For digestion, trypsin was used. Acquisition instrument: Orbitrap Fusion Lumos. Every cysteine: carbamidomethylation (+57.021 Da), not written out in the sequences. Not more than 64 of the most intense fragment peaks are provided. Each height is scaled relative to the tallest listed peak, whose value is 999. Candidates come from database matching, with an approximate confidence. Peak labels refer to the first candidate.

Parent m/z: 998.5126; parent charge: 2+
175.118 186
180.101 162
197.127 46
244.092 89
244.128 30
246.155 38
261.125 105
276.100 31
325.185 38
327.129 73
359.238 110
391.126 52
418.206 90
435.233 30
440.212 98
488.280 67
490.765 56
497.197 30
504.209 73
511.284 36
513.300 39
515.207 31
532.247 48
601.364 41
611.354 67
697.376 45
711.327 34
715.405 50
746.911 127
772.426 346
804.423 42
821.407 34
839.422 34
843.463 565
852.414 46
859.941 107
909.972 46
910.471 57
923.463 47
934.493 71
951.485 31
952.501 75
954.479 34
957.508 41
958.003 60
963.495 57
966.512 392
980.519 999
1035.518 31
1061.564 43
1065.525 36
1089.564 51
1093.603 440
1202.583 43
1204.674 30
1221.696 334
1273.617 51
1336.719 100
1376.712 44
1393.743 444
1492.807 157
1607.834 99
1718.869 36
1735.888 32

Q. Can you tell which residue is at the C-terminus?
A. Arginine (R).

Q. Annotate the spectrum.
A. [(175.118, "y1"), (246.155, "y2"), (359.238, "y3"), (488.280, "y4"), (601.364, "y5"), (715.405, "y6"), (772.426, "y7"), (843.463, "y8"), (980.519, "y9"), (490.765, "y9(2+)"), (1093.603, "y10"), (1221.696, "y11"), (611.354, "y11(2+)"), (1336.719, "y12"), (1393.743, "y13"), (697.376, "y13(2+)"), (1492.807, "y14"), (746.911, "y14(2+)"), (1607.834, "y15"), (804.423, "y15(2+)"), (1735.888, "y16"), (261.125, "b2"), (504.209, "b4"), (963.495, "y9-NH3"), (1204.674, "y11-NH3"), (1376.712, "y13-NH3"), (1718.869, "y16-NH3"), (859.941, "y16-NH3(2+)"), (197.127, "b2-CH4SO"), (325.185, "b3-CH4SO"), (440.212, "b4-CH4SO"), (711.327, "b7-CH4SO"), (839.422, "b8-CH4SO"), (952.501, "b9-CH4SO"), (1089.564, "b10-CH4SO"), (966.512, "precursor-CH4SO(2+)"), (244.092, "internal QD"), (244.128, "internal DK"), (276.100, "internal M(ox)Q"), (391.126, "internal M(ox)QD")]

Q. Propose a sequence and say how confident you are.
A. LM(ox)QDVGDKLHAGNIELAR, very strong
Likely co-fragmented peptide: SFSTSGGVAHNVGTSFSTPR, 2+, precursor 998.47. Ions: y8 852.414, y9 951.485, y10 1065.525, y11 1202.583, y12 1273.617